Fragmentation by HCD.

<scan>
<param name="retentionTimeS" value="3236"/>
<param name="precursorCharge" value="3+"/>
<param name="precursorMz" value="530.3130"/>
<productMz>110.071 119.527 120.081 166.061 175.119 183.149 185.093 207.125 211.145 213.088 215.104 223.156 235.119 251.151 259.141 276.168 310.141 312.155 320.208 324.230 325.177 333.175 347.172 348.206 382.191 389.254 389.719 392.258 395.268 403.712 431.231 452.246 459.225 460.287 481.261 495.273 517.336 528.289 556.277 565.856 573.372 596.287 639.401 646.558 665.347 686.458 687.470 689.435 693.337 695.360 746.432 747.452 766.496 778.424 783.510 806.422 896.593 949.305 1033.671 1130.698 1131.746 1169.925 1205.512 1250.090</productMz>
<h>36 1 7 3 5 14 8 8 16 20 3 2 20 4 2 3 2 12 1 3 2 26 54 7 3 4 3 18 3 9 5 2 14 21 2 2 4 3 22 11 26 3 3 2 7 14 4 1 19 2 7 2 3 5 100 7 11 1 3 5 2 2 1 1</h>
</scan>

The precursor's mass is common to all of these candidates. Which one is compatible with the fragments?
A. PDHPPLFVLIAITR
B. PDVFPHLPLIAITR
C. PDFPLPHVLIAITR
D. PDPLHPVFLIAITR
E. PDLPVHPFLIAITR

PDVFPHLPLIAITR, option B. Count of matched b and y ions: 9 for A, 22 for B, 9 for C, 10 for D and 9 for E.

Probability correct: 99%
Annotated peaks:
immonium H	110.071
immonium F	120.081
y1	175.119
internal-LP-CO	183.149
a2	185.093
internal-PH-CO	207.125
internal-LP	211.145
b2	213.088
internal-DV	215.104
internal-HL-CO	223.156
internal-PH	235.119
internal-HL	251.151
y2-NH3	259.141
y2	276.168
b3	312.155
internal-LPL	324.230
b6++	347.172
internal-PHL	348.206
internal-FPH	382.191
y3	389.254
y7++	392.258
internal-PLIA	395.268
b7++	403.712
a4	431.231
b8++	452.246
b4	459.225
y4	460.287
internal-FPHL	495.273
y9++	517.336
b5	556.277
y10++	565.856
y5	573.372
y6	686.458
b6	693.337
y13++	746.432
a7	778.424
y7	783.510
b7	806.422
y8	896.593
y10	1130.698